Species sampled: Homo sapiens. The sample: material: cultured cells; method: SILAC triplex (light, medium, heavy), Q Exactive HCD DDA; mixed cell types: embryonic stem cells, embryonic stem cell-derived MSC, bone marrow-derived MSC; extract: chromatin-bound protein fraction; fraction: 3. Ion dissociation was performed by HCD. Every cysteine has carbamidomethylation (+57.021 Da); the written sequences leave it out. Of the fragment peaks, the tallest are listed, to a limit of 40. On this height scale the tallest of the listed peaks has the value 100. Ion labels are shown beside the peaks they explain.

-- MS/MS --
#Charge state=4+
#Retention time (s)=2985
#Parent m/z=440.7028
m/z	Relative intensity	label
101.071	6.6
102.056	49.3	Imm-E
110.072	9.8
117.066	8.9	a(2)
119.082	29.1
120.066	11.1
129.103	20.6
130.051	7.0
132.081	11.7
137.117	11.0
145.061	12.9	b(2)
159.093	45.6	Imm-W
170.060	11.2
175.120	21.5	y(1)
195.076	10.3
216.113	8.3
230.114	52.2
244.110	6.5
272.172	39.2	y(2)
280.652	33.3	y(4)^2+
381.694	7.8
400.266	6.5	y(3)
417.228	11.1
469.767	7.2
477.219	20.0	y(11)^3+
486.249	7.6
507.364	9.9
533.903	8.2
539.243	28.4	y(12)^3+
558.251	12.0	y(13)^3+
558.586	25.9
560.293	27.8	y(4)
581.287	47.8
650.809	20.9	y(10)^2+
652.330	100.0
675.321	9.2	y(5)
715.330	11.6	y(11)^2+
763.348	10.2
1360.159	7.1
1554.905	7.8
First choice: SGWEREPNEDCKPR (99%)
Elemental formula: C72H110N24O26S | Calculated monoisotopic mass: 1758.7744 Da | Intensity explained: 44% | Cleavages seen: 9 of 13 | From protein: Catenin delta-1 (CTNND1, O60716) | Location: 506-519